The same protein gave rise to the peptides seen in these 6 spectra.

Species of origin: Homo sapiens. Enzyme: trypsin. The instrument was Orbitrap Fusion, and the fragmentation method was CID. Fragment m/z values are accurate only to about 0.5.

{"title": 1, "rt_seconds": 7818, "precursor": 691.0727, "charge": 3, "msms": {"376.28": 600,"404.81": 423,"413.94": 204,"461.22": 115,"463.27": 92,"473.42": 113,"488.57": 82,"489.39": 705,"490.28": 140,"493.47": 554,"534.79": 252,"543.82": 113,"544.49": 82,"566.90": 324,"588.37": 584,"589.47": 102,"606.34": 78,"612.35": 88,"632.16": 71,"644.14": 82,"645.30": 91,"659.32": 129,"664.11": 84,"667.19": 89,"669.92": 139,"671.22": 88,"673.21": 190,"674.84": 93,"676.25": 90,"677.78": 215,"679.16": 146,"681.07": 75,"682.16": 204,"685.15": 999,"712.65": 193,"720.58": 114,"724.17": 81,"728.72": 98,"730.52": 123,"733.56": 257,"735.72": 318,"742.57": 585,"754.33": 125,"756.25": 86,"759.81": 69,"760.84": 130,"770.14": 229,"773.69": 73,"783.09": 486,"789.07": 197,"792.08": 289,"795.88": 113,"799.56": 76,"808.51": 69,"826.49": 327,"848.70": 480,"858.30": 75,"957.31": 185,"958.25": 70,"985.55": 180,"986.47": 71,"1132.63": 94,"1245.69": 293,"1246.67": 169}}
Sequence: (+229.16)-HVQYLDFLHTVIK(+229.16)
Reliability: highly likely
Explained peaks: 376.28 y1, 413.94 y5²⁺, 489.39 y2, 490.28 y2 M+1, 493.47 b6²⁺, 543.82 y7²⁺, 566.90 b7²⁺, 588.37 y3, 589.47 y3 M+1, 685.15 parent-H2O³⁺, 733.56 b10-H2O²⁺, 742.57 b10²⁺, 783.09 b11-H2O²⁺, 792.08 b11²⁺, 808.51 y5-H2O, 826.49 y5, 848.70 b12²⁺, 985.55 b6, 986.47 b6 M+1, 1132.63 b7, 1245.69 b8, 1246.67 b8 M+1

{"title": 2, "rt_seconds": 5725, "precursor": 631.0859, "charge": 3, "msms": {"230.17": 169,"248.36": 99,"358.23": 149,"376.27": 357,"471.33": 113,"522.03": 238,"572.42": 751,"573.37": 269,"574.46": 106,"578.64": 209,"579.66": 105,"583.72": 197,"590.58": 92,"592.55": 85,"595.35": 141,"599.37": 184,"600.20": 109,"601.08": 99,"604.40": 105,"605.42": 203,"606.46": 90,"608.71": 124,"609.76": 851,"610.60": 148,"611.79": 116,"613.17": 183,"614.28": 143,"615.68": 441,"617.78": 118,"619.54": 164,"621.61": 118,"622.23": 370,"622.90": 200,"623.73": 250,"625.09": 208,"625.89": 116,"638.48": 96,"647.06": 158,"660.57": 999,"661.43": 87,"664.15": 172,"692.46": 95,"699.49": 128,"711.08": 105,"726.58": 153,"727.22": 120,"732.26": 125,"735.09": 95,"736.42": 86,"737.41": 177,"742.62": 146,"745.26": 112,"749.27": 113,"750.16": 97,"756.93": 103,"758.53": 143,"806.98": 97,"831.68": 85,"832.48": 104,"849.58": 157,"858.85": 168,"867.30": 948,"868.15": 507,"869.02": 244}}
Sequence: (+229.16)-QLQHLLK(+229.16)PVK(+229.16)
Reliability: almost certain
Explained peaks: 358.23 b1, 376.27 y1, 471.33 b2, 522.03 y5²⁺, 572.42 y3, 573.37 y3 M+1, 578.64 y6²⁺, 599.37 b3, 647.06 y7²⁺, 660.57 b7²⁺, 711.08 y8²⁺, 736.42 b4, 758.53 b9²⁺, 849.58 b5

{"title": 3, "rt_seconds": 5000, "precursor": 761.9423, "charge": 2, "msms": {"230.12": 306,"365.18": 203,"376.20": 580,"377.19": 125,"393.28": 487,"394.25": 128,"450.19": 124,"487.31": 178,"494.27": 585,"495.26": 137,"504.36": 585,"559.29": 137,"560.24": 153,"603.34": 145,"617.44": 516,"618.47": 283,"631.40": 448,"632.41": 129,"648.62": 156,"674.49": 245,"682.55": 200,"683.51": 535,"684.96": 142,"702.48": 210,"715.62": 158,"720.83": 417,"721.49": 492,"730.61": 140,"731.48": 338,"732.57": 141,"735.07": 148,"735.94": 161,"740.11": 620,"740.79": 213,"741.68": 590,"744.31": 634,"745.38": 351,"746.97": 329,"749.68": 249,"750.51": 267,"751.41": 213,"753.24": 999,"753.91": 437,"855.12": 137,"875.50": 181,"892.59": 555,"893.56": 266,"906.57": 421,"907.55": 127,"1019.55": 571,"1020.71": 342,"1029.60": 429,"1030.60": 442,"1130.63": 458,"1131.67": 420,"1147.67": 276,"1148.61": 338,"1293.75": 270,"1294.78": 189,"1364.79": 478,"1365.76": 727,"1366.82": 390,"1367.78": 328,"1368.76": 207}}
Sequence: (+229.16)-YTHQFLQK(+229.16)
Reliability: almost certain
Explained peaks: 365.18 a1, 376.20 y1, 377.19 y1 M+1, 393.28 b1, 394.25 b1 M+1, 487.31 y2-NH3, 494.27 b2, 495.26 b2 M+1, 504.36 y2, 603.34 a3, 617.44 y3, 631.40 b3, 632.41 b3 M+1, 753.24 parent-H2O²⁺, 753.91 parent-NH3²⁺, 875.50 y5-NH3, 892.59 y5, 893.56 y5 M+1, 906.57 b5, 907.55 b5 M+1, 1019.55 b6, 1020.71 b6 M+1, 1029.60 y6, 1130.63 y7, 1147.67 b7

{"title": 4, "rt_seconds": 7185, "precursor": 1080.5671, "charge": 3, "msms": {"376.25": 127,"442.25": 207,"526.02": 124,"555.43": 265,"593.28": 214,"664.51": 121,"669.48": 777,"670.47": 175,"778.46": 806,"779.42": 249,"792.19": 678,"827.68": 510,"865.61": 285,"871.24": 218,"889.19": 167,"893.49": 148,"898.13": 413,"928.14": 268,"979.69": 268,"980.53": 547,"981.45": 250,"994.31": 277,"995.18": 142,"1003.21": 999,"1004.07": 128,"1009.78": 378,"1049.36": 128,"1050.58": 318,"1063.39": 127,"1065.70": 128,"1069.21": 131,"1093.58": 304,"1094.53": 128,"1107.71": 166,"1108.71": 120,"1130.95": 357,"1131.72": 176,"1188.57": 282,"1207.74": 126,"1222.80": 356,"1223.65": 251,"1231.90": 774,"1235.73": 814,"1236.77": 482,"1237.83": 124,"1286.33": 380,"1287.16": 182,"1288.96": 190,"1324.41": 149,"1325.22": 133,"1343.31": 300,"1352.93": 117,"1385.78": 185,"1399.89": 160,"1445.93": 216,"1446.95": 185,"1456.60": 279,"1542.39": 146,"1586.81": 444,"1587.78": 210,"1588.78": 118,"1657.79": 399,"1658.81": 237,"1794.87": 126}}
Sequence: (+229.16)-VILNPVNAGQPLHASNYELSDNAGC(+57.02)K(+229.16)
Reliability: almost certain
Explained peaks: 376.25 y1, 442.25 b2, 526.02 b8²⁺, 555.43 b3, 593.28 y3, 664.51 y4, 669.48 b4, 670.47 b4 M+1, 778.46 y5, 779.42 y5 M+1, 792.19 b13²⁺, 827.68 b14²⁺, 865.61 b6, 871.24 b15²⁺, 889.19 y14-H2O²⁺, 893.49 y6, 898.13 y14²⁺, 928.14 b16²⁺, 979.69 b7, 980.53 y7, 981.45 y7 M+1, 1003.21 y16²⁺, 1009.78 b17²⁺, 1050.58 b8, 1093.58 y8, 1094.53 y8 M+1, 1107.71 b9, 1108.71 b9 M+1, 1130.95 b19²⁺ or y19²⁺, 1207.74 a10, 1222.80 y9 or b21-H2O²⁺, 1231.90 b21²⁺, 1235.73 b10, 1236.77 b10 M+1, 1286.33 y22²⁺, 1288.96 b22²⁺, 1324.41 b23²⁺, 1343.31 y23²⁺, 1352.93 b24²⁺, 1385.78 y10, 1399.89 y24²⁺, 1445.93 b12, 1446.95 b12 M+1, 1456.60 y25²⁺, 1586.81 y12, 1587.78 y12 M+1, 1657.79 y13, 1658.81 y13 M+1, 1794.87 y14

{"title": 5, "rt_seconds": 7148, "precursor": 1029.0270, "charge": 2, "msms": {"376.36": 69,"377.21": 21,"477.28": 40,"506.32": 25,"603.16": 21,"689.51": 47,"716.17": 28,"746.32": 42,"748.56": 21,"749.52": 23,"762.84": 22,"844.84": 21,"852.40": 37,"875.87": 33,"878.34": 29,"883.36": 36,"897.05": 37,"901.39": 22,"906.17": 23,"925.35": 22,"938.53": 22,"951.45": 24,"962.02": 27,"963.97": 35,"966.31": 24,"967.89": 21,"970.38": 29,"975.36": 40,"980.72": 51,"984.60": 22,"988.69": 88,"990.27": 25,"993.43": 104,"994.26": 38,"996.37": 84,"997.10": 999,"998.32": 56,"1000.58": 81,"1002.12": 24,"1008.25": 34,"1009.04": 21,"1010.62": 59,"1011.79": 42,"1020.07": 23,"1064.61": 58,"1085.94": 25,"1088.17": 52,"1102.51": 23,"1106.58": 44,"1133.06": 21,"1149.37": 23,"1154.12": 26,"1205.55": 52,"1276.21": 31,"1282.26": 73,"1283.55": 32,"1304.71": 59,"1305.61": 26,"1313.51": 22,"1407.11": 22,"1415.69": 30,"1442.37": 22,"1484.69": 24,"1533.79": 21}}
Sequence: (+229.16)-FEENEDIVVM(+15.99)ETK(+229.16)
Reliability: almost certain
Explained peaks: 376.36 y1, 377.21 b1, 477.28 y2, 506.32 b2, 852.40 y5, 878.34 b5, 951.45 y6, 975.36 b6-H2O, 993.43 b6, 994.26 b6 M+1, 1020.07 parent-H2O²⁺, 1064.61 y7, 1106.58 b7, 1205.55 b8, 1304.71 b9, 1305.61 b9 M+1, 1533.79 y11-H2O

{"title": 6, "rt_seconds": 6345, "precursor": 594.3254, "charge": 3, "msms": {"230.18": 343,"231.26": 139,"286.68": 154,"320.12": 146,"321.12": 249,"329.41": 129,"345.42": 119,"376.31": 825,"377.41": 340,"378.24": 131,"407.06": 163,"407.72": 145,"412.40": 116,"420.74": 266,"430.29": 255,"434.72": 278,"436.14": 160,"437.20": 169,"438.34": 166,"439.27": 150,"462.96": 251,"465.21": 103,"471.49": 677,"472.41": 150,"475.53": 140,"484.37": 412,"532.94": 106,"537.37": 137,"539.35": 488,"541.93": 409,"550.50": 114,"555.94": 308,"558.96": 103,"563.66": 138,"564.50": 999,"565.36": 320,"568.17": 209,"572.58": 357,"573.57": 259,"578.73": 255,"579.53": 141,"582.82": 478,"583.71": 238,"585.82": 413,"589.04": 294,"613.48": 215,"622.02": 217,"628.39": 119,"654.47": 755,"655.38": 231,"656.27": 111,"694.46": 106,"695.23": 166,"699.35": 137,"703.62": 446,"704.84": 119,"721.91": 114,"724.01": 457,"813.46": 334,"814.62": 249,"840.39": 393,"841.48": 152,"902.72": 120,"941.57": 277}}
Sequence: (+229.16)-VTPTANQWDYK(+229.16)
Reliability: almost certain
Explained peaks: 376.31 y1, 407.72 b6²⁺, 420.74 y4²⁺, 430.29 b2, 471.49 b7²⁺, 539.35 y2, 541.93 y6²⁺, 564.50 b8²⁺, 622.02 b9²⁺, 628.39 b4, 654.47 y3, 655.38 y3 M+1, 694.46 b10-H2O²⁺, 699.35 b5, 703.62 b10²⁺, 813.46 b6, 840.39 y4, 841.48 y4 M+1, 941.57 b7

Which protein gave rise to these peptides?
Inositol 1,4,5-trisphosphate-gated calcium channel ITPR3 (ITPR3, Q14573).